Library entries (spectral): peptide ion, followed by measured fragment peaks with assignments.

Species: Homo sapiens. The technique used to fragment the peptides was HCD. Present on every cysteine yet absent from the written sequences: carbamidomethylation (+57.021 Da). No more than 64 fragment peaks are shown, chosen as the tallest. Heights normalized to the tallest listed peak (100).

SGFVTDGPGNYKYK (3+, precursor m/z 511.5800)
- mass=110.07, relInt=5
- mass=117.07, relInt=7, annotation=a2
- mass=120.08, relInt=100, annotation=immonium F
- mass=127.09, relInt=3, annotation=int(GP-CO)
- mass=128.11, relInt=4
- mass=129.07, relInt=3
- mass=129.10, relInt=16, annotation=y1-H2O
- mass=130.09, relInt=7, annotation=y1-NH3
- mass=136.08, relInt=17, annotation=immonium Y
- mass=145.06, relInt=10, annotation=b2
- mass=147.11, relInt=10, annotation=y1
- mass=155.08, relInt=3, annotation=int(GP)
- mass=159.08, relInt=2
- mass=171.08, relInt=3
- mass=171.11, relInt=2
- mass=173.09, relInt=2
- mass=173.13, relInt=9, annotation=int(VT-CO)
- mass=175.12, relInt=6
- mass=177.10, relInt=5, annotation=int(GF-CO)
- mass=183.11, relInt=2, annotation=int(VT-H2O)
- mass=187.11, relInt=5
- mass=189.09, relInt=4, annotation=int(TD-CO)
- mass=201.09, relInt=2
- mass=201.12, relInt=6, annotation=int(VT)
- mass=205.10, relInt=5, annotation=int(GF)
- mass=217.08, relInt=7, annotation=int(TD)
- mass=219.15, relInt=17, annotation=int(FV-CO)
- mass=235.12, relInt=1
- mass=237.12, relInt=2
- mass=247.11, relInt=4
- mass=247.14, relInt=5, annotation=int(FV)
- mass=253.19, relInt=2
- mass=269.12, relInt=2, annotation=int(PGN)
- mass=274.10, relInt=2, annotation=int(TDG)
- mass=292.13, relInt=16, annotation=b3
- mass=292.16, relInt=2, annotation=y2-H2O
- mass=298.14, relInt=2
- mass=304.16, relInt=3
- mass=310.18, relInt=9, annotation=y2
- mass=338.18, relInt=2
- mass=363.20, relInt=1
- mass=417.25, relInt=2
- mass=435.23, relInt=8, annotation=y7++
- mass=438.27, relInt=3, annotation=y3
- mass=455.23, relInt=3, annotation=y8-NH3++
- mass=463.74, relInt=18, annotation=y8++
- mass=472.18, relInt=2
- mass=488.28, relInt=5
- mass=521.25, relInt=5, annotation=y9++
- mass=560.29, relInt=1
- mass=562.77, relInt=3, annotation=y10-H2O++
- mass=571.78, relInt=10, annotation=y10++
- mass=601.34, relInt=3, annotation=y4
- mass=617.32, relInt=6
- mass=621.31, relInt=4, annotation=y11++
- mass=622.30, relInt=1
- mass=623.30, relInt=2
- mass=715.39, relInt=2
- mass=772.40, relInt=6, annotation=y6
- mass=843.39, relInt=2
- mass=869.45, relInt=6, annotation=y7
- mass=926.47, relInt=12, annotation=y8
- mass=1041.50, relInt=5, annotation=y9
- mass=1142.55, relInt=4, annotation=y10
Confidence in the match: fairly confident, 90%

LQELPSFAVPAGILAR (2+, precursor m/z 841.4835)
- mass=110.07, relInt=2
- mass=120.08, relInt=10, annotation=immonium F
- mass=127.09, relInt=41
- mass=127.10, relInt=2
- mass=129.10, relInt=3
- mass=131.12, relInt=12
- mass=136.08, relInt=3
- mass=147.11, relInt=2
- mass=159.09, relInt=2
- mass=175.12, relInt=5, annotation=y1
- mass=183.15, relInt=2, annotation=int(LP-CO)
- mass=185.09, relInt=2, annotation=int(PS)
- mass=196.11, relInt=2
- mass=201.12, relInt=2
- mass=211.14, relInt=3, annotation=int(LP)
- mass=214.12, relInt=6
- mass=214.16, relInt=2, annotation=a2
- mass=215.14, relInt=2
- mass=224.10, relInt=9
- mass=225.12, relInt=7, annotation=b2-NH3
- mass=242.11, relInt=5
- mass=242.15, relInt=39, annotation=b2
- mass=245.13, relInt=2
- mass=258.11, relInt=7, annotation=int(QE)
- mass=304.84, relInt=4
- mass=307.14, relInt=6
- mass=332.16, relInt=2, annotation=int(PSF)
- mass=343.20, relInt=2, annotation=a3
- mass=344.20, relInt=2
- mass=345.20, relInt=2
- mass=353.14, relInt=15
- mass=354.16, relInt=7
- mass=371.20, relInt=42, annotation=b3
- mass=403.20, relInt=8, annotation=int(PSFA)
- mass=420.23, relInt=3
- mass=458.29, relInt=2
- mass=459.29, relInt=2
- mass=484.24, relInt=5
- mass=502.27, relInt=3, annotation=int(PSFAV)
- mass=551.27, relInt=6
- mass=680.41, relInt=2, annotation=y7-NH3
- mass=684.34, relInt=2
- mass=697.44, relInt=26, annotation=y7
- mass=727.38, relInt=2
- mass=737.34, relInt=2
- mass=796.50, relInt=7, annotation=y8
- mass=808.40, relInt=2
- mass=867.55, relInt=12, annotation=y9
- mass=909.43, relInt=2
- mass=910.43, relInt=2
- mass=1009.52, relInt=2
- mass=1014.61, relInt=3, annotation=y10
- mass=1096.52, relInt=2
- mass=1101.63, relInt=7, annotation=y11
- mass=1180.65, relInt=2
- mass=1196.58, relInt=2
- mass=1197.57, relInt=6
- mass=1198.70, relInt=100, annotation=y12
- mass=1310.67, relInt=2
- mass=1311.75, relInt=5
- mass=1312.77, relInt=2
- mass=1439.70, relInt=2
- mass=1440.83, relInt=10, annotation=y14
- mass=1526.71, relInt=2
Confidence in the match: confident, 99%

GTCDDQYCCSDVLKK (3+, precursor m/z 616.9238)
- mass=113.07, relInt=36
- mass=116.02, relInt=10
- mass=119.08, relInt=7
- mass=120.08, relInt=12
- mass=129.10, relInt=57, annotation=y1-H2O
- mass=130.09, relInt=21, annotation=y1-NH3
- mass=131.08, relInt=76, annotation=a2
- mass=133.04, relInt=100, annotation=immonium C(cam)
- mass=133.06, relInt=5
- mass=136.08, relInt=65, annotation=immonium Y
- mass=141.07, relInt=18, annotation=b2-H2O
- mass=147.11, relInt=32, annotation=y1
- mass=153.06, relInt=5
- mass=158.09, relInt=7
- mass=159.08, relInt=43, annotation=b2
- mass=173.13, relInt=5
- mass=175.12, relInt=5
- mass=178.06, relInt=5
- mass=181.10, relInt=6
- mass=185.06, relInt=9
- mass=185.09, relInt=5
- mass=210.09, relInt=8
- mass=230.06, relInt=8
- mass=242.19, relInt=10, annotation=int(LK)
- mass=244.09, relInt=9, annotation=int(DQ)
- mass=257.20, relInt=6, annotation=y2-H2O
- mass=272.17, relInt=57
- mass=275.21, relInt=26, annotation=y2
- mass=276.06, relInt=22, annotation=int(CD)
- mass=301.10, relInt=15, annotation=b3-H2O
- mass=318.13, relInt=36
- mass=321.07, relInt=5, annotation=int(CC)
- mass=359.12, relInt=11, annotation=int(DDQ)
- mass=363.10, relInt=7, annotation=int(CSD)
- mass=388.29, relInt=19, annotation=y3
- mass=391.09, relInt=22, annotation=int(CDD)
- mass=408.12, relInt=11
- mass=462.16, relInt=5, annotation=int(CSDV)
- mass=487.36, relInt=17, annotation=y4
- mass=505.24, relInt=17, annotation=y8++
- mass=519.15, relInt=18, annotation=int(CDDQ)
- mass=523.12, relInt=8
- mass=564.23, relInt=5, annotation=y13+++
- mass=564.57, relInt=8, annotation=y13+++ M+1
- mass=586.77, relInt=14, annotation=y9++
- mass=602.39, relInt=9, annotation=y5
- mass=610.92, relInt=5, annotation=precursor-H2O+++
- mass=622.19, relInt=5
- mass=641.80, relInt=5, annotation=y10-H2O++
- mass=642.29, relInt=19, annotation=y10-NH3++
- mass=650.80, relInt=5, annotation=y10++
- mass=659.21, relInt=11, annotation=b6-H2O
- mass=682.21, relInt=6
- mass=689.42, relInt=24, annotation=y6
- mass=708.31, relInt=18, annotation=y11++
- mass=709.33, relInt=6
- mass=765.83, relInt=21, annotation=y12++
- mass=845.84, relInt=23, annotation=y13++
- mass=849.45, relInt=40, annotation=y7
- mass=992.45, relInt=6, annotation=y8-NH3
- mass=1009.48, relInt=39, annotation=y8
- mass=1075.46, relInt=11
- mass=1146.49, relInt=16
- mass=1172.54, relInt=25, annotation=y9
Confidence in the match: confident, 99%

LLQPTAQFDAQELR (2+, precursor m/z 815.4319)
- mass=101.07, relInt=54, annotation=immonium Q
- mass=102.06, relInt=8, annotation=immonium E
- mass=104.05, relInt=3
- mass=110.07, relInt=10
- mass=120.08, relInt=18, annotation=immonium F
- mass=126.06, relInt=3
- mass=129.10, relInt=16
- mass=130.09, relInt=7
- mass=133.06, relInt=5
- mass=136.08, relInt=35
- mass=147.11, relInt=13
- mass=159.08, relInt=3
- mass=159.09, relInt=4
- mass=171.11, relInt=6, annotation=int(PT-CO)
- mass=173.13, relInt=6
- mass=175.12, relInt=17, annotation=y1
- mass=181.10, relInt=3, annotation=int(PT-H2O)
- mass=186.09, relInt=3
- mass=187.11, relInt=11
- mass=197.13, relInt=3
- mass=199.11, relInt=5, annotation=int(PT)
- mass=199.18, relInt=32, annotation=a2
- mass=200.14, relInt=3
- mass=201.12, relInt=9
- mass=213.16, relInt=7
- mass=214.12, relInt=3
- mass=215.14, relInt=5, annotation=int(EL-CO)
- mass=216.10, relInt=3
- mass=226.12, relInt=5, annotation=int(QP)
- mass=227.10, relInt=5
- mass=227.18, relInt=21, annotation=b2
- mass=228.13, relInt=5
- mass=229.12, relInt=3
- mass=237.12, relInt=9
- mass=242.15, relInt=11, annotation=int(LQ)
- mass=243.13, relInt=3, annotation=int(EL)
- mass=244.09, relInt=3
- mass=244.13, relInt=5
- mass=263.14, relInt=7
- mass=265.12, relInt=5
- mass=270.11, relInt=3
- mass=286.10, relInt=6
- mass=288.20, relInt=11, annotation=y2
- mass=310.14, relInt=5
- mass=355.23, relInt=9, annotation=b3
- mass=616.34, relInt=17, annotation=y5
- mass=638.32, relInt=20, annotation=y11++
- mass=678.38, relInt=5
- mass=693.34, relInt=24, annotation=y12-H2O++
- mass=731.37, relInt=12, annotation=y6
- mass=771.44, relInt=6
- mass=878.44, relInt=21, annotation=y7
- mass=989.47, relInt=3, annotation=y8-NH3
- mass=1006.50, relInt=15, annotation=y8
- mass=1045.51, relInt=3
- mass=1061.51, relInt=6
- mass=1062.52, relInt=6
- mass=1077.53, relInt=16, annotation=y9
- mass=1124.56, relInt=8
- mass=1125.57, relInt=15
- mass=1178.59, relInt=5, annotation=y10
- mass=1226.61, relInt=8
- mass=1275.63, relInt=100, annotation=y11
- mass=1403.69, relInt=5, annotation=y12
Confidence in the match: confident, 99%